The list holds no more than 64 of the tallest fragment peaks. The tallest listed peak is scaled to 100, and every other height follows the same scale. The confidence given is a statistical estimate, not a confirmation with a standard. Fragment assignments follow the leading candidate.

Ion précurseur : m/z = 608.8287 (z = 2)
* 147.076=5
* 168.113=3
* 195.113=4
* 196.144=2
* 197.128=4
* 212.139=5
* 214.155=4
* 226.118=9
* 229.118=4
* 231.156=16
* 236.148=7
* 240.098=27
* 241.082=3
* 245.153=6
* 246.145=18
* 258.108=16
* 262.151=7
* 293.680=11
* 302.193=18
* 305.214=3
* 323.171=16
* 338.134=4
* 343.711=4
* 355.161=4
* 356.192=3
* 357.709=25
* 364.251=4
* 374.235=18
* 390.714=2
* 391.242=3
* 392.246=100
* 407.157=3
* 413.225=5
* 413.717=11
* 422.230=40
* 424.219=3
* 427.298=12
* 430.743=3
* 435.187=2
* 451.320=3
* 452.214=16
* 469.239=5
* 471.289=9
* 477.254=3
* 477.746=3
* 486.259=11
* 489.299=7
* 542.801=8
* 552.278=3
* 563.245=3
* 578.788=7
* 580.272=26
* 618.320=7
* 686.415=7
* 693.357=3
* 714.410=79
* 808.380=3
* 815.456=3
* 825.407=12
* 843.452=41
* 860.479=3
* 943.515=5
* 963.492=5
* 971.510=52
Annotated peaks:
y2: 246.15
y7: 825.41
b1: 392.25
b2: 489.30
b4: 714.41
b5: 843.45
b6: 971.51
y2-NH3: 229.12
y3-H2O: 356.19
y7-NH3: 808.38
b2-H2O: 471.29
a1: 364.25
a4: 686.42
a5: 815.46
a6: 943.52
internal-PP: 195.11
internal-PQ: 226.12
internal-QE-H2O: 240.10
internal-QE: 258.11
internal-PPQ: 323.17
internal-PQE: 355.16
internal-PPQE: 452.21
internal-PPQEQ: 580.27
internal-PPQEQI: 693.36
cleaved tag: 305.21
Peptide: (+304.21)-SPPQEQIN [confident, 98%]
Mods: a TMTpro tag on the N-terminus; Calculated monoisotopic mass: 1215.6420 Da; Explained intensity: 62%; Bond coverage: 5 of 7; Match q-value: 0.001; Measured neutral mass: 1215.643 Da; Peptide ends: one end was not made by the enzyme; Order not shown by the fragments: P3-Q4, I7-N8

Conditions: The sample analysed here came from Mus musculus. The peptides result from digestion with trypsin. Ions fragmented via HCD.